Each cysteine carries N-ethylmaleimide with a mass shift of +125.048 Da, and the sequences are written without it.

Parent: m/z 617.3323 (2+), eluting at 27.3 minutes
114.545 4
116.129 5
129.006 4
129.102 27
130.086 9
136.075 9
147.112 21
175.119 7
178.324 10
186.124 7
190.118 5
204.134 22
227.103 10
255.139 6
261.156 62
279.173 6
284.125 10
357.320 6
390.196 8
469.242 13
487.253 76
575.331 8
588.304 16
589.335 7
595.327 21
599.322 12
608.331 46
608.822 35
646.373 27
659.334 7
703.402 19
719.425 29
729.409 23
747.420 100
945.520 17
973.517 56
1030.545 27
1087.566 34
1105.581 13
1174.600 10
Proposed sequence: RVATFATPEGGK, probability 0.99
Mods: none | Calculated monoisotopic mass: 1232.6513 Da | Bond coverage: 7 of 11 | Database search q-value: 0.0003 | Neutral mass: 1232.650 Da | Order taken from the database: R1-F5
Fragment annotation: y1 at 147.11, y2 at 204.13, y3 at 261.16, y4 at 390.20, y5 at 487.25, y6 at 588.30, y7 at 659.33, b5 at 575.33, b6 at 646.37, b7 at 747.42, b9 at 973.52, b10 at 1030.55, b11 at 1087.57, y1-H2O at 129.10, y1-NH3 at 130.09, y2-H2O at 186.12, y5-H2O at 469.24, b7-H2O at 729.41, a7 at 719.43, a9 at 945.52, parent-H2O 2+ at 608.33, parent-NH3 2+ at 608.82, int(PE) at 227.10, int(PEG) at 284.13

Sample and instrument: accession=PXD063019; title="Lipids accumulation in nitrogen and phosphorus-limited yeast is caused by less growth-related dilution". Species listed for the study: Yarrowia lipolytica and Rhodotorula toruloides. Recorded for this sample: strain: IFO0880; material: cells; method: label-free data-dependent acquisition, Orbitrap Fusion Lumos. Protease for the digest: trypsin. The data were collected using HCD fragmentation.